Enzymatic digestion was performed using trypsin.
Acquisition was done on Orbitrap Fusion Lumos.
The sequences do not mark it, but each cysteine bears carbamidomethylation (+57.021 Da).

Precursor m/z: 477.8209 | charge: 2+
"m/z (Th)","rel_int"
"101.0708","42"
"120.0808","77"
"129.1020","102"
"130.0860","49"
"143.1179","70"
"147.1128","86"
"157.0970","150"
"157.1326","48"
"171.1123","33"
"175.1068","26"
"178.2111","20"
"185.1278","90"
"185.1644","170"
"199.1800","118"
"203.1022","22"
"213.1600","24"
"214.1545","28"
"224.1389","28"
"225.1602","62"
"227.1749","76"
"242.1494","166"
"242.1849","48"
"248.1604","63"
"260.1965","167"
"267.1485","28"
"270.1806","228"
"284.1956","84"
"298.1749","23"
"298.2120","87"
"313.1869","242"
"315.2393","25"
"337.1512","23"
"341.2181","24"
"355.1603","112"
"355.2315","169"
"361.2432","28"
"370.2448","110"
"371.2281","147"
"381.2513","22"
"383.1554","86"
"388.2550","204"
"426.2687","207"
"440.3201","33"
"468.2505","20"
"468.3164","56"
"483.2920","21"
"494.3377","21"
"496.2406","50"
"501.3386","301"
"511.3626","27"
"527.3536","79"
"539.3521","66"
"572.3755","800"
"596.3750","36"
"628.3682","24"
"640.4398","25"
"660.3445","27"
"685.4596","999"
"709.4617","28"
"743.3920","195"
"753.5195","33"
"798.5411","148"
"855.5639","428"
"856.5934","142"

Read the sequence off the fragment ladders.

For the precursor at m/z 477.8209 in charge state 2+, the neutral mass is 953.627 Da.

y ions, from the C-terminus, starting at water plus a proton (19.018):
y1 147.1128: +128.0950 = K
y2 260.1965: +113.0837 = L/I
y3 388.2550: +128.0585 = Q
y4 501.3386: +113.0836 = L/I
y5 572.3755: +71.0369 = A
y6 685.4596: +113.0841 = L/I
y7 798.5411: +113.0815 = L/I
y8 855.5639: +57.0228 = G
Going from the last y ion to the whole peptide (MH+): 99.07 = V

b-ion ladder, read starting at the N-terminus, from a single proton (1.007):
b ion 157.0970: +156.0897 = tentatively R, or G + V, order unknown
b ion 270.1806: +113.0836 = L/I

Spectrum assigned to VGILAIQLK (calc. 953.627 Da). The steps do not tell L from I, so the letters chosen there are not shown by the ladders.

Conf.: near certain
Ions assigned: 685.4596 [y6], 572.3755 [y5], 855.5639 [y8], 501.3386 [y4], 313.1869 [internal-AIQ], 270.1806 [b3], 426.2687 [internal-LAIQ], 388.2550 [y3], 355.2315 [internal-IQL], 260.1965 [y2], 242.1494 [internal-IQ], 157.0970 [b2], 798.5411 [y7], 371.2281 [y3-NH3], 199.1800 [internal-IL-CO], 370.2448 [y3-H2O], 129.1020 [a2], 185.1278 [internal-LA], 298.2120 [internal-ILA], 147.1128 [y1], 284.1956 [internal-GIL], 227.1749 [internal-IL], 143.1179 [internal-GI-CO], 130.0860 [y1-NH3], 242.1849 [a3], 157.1326 [internal-LA-CO], 101.0708 [immonium Q], 171.1123 [internal-GI], 214.1545 [internal-IQ-CO]